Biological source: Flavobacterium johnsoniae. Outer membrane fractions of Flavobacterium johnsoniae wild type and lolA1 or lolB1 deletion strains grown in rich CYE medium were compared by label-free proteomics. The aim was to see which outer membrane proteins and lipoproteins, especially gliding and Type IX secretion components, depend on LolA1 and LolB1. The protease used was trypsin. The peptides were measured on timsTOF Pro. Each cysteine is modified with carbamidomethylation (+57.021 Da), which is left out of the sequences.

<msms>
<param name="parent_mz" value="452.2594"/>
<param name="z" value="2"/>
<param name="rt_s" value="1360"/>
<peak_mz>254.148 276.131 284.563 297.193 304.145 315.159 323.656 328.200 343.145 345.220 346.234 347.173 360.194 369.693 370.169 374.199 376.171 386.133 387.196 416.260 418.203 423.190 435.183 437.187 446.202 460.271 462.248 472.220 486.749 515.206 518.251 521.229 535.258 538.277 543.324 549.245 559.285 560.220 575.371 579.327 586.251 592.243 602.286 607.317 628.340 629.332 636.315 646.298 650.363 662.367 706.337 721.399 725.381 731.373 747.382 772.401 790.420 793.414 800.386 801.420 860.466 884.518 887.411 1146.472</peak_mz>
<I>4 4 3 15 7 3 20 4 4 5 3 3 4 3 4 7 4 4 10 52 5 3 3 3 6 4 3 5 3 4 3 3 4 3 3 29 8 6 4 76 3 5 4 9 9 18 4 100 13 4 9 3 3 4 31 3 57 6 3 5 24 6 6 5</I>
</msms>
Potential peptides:
* LAS(-18.01)AYAIGR	90%
Precursor mass error: +7.6 ppm
Share of listed intensity explained: 35%
Bonds covered: 6 of 8
Source protein: argininosuccinate synthase (SAMN05444388_104145, A0A1M5MEG3)
Residues: 242-250
Stretches of unproven order: I7-R9
Assigned peaks:
ion	m/z
y5	579.327
y8	790.420
y4	416.260
y6	650.363
y8-NH3²⁺	387.196
b6	559.285
y3	345.220
b3	254.148
y7²⁺	360.194
y3-NH3	328.200
y8-H2O	772.401